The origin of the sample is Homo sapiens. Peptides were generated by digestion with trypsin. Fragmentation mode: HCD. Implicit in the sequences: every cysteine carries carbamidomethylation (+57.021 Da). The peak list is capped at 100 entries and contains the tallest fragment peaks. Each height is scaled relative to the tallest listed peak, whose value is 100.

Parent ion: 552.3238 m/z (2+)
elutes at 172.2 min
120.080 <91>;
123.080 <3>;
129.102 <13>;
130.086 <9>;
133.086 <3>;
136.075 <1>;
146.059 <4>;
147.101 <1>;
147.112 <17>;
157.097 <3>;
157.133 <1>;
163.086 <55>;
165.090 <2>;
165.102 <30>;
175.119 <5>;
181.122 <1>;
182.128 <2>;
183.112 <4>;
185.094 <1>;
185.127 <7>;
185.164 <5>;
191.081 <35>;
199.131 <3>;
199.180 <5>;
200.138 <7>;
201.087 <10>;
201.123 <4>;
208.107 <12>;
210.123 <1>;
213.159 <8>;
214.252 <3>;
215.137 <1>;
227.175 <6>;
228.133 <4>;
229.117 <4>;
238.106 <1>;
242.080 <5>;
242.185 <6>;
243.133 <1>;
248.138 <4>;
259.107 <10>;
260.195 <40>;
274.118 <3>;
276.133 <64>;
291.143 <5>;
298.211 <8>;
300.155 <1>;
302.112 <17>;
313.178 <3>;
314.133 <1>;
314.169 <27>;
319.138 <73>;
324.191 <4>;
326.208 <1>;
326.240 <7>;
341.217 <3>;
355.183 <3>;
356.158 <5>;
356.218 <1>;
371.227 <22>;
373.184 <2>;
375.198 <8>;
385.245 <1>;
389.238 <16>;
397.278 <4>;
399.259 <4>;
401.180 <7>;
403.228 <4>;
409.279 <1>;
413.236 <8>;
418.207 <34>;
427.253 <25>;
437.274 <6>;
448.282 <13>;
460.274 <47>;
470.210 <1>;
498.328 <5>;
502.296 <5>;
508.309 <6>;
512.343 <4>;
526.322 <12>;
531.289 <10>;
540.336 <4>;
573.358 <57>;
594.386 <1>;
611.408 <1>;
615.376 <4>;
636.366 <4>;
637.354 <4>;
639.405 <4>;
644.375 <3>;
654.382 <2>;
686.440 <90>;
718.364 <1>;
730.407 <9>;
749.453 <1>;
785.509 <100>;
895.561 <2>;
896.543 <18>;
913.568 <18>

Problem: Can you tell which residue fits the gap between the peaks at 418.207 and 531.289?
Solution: Here the gap is 113.082, a match for leucine or isoleucine (L/I) with its residue mass of 113.084.

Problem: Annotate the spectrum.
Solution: 147.112 is y1; 260.195 is y2; 389.238 is y3; 460.274 is y4; 573.358 is y5; 686.440 is y6; 785.509 is y7; 913.568 is y8; 191.081 is b1; 319.138 is b2; 418.207 is b3; 531.289 is b4; 644.375 is b5; 129.102 is y1-H2O; 130.086 is y1-NH3; 242.185 is y2-H2O; 371.227 is y3-H2O; 895.561 is y8-H2O; 896.543 is y8-NH3; 448.282 is y8-H2O^2+; 302.112 is b2-NH3; 401.180 is b3-NH3; 163.086 is a1; 291.143 is a2; 157.133 is internal LA-CO; 185.127 is internal LA; 185.164 is internal VL-CO; 199.180 is internal LL-CO; 200.138 is internal QV-CO; 201.087 is internal AE; 213.159 is internal VL; 215.137 is internal EL-CO; 227.175 is internal LL; 228.133 is internal QV; 243.133 is internal EL; 298.211 is internal LLA; 314.169 is internal LAE; 326.240 is internal VLL; 341.217 is internal QVL; 397.278 is internal VLLA; 427.253 is internal LLAE; 120.080 is imm(F)

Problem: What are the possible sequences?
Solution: [Carbamyl]-FQVLLAELK
P(correct): 99%

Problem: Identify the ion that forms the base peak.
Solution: The peak at m/z 785.509 comes from y7, that is, the last 7 residues (VLLAELK), charge 1+.

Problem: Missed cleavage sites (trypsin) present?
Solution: No.